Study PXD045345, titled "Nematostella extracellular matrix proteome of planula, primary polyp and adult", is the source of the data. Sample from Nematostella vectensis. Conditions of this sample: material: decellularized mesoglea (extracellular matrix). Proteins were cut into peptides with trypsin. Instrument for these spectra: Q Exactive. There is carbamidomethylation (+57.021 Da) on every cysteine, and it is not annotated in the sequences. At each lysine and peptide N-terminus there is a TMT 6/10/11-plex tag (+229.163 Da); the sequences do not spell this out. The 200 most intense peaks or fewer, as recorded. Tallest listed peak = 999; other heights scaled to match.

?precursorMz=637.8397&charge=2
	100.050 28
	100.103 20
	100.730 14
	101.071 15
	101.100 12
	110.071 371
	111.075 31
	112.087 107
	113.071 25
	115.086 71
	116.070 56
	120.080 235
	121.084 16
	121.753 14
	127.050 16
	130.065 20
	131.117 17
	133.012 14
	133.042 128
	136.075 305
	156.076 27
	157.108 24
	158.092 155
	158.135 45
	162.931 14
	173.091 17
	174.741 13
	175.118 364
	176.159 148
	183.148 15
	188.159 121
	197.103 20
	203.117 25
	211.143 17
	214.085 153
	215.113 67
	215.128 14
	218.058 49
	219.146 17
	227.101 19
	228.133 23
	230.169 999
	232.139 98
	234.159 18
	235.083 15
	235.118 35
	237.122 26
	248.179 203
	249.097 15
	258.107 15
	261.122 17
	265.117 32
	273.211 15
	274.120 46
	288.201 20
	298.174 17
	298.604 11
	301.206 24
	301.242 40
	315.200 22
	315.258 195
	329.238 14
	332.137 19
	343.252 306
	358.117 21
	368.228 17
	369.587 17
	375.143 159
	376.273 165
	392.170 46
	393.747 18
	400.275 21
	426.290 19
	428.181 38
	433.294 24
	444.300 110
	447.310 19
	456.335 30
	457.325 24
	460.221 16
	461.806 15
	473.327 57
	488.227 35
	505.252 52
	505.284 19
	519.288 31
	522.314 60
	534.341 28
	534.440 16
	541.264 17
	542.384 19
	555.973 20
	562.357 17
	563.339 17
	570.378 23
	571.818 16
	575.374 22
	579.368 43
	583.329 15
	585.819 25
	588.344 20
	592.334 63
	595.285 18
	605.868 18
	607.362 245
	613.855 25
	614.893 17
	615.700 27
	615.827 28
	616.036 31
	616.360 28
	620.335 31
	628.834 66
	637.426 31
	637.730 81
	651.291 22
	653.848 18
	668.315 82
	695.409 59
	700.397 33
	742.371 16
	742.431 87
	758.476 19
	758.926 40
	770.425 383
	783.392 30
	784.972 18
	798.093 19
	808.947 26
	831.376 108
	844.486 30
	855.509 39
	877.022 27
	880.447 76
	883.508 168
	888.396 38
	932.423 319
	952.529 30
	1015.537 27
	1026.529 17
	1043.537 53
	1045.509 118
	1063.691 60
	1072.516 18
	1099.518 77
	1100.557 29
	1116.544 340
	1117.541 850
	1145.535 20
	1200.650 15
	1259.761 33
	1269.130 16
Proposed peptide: LTYYLCGR
Estimated probability: 99%
PTMs: only the fixed ones | Elemental formula: C55[13C]4H92N13[15N]O15S | Precursor error: -3.4 ppm | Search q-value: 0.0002 | Protein match: Arf-GAP domain-containing protein (NEMVEDRAFT_v1g241184, A7RWJ1) | Position in protein: 228-235 | Neutral mass: 1273.665 Da
Identified fragments: immonium R-NH3 112.087 | immonium C(cam) 133.042 | immonium Y 136.075 | y1-H2O 157.108 | y1-NH3 158.092 | y1 175.118 | y2-NH3 215.113 | cleaved tag 230.169 | y2 232.139 | a1 315.258 | b1 343.252 | y3-NH3 375.143 | y3 392.170 | b2-H2O 426.290 | int. TYY 428.181 | b2 444.300 | y4-NH3 488.227 | y4 505.252 | int. TYYL 541.264 | a3 579.368 | b3 607.362 | prec-H2O^2+ 628.834 | y5-NH3 651.291 | y5 668.315 | a4 742.431 | b4 770.425 | y6 831.376 | a5 855.509 | b5 883.508 | y7 932.423 | a6 1015.537 | b6 1043.537 | b7 1100.557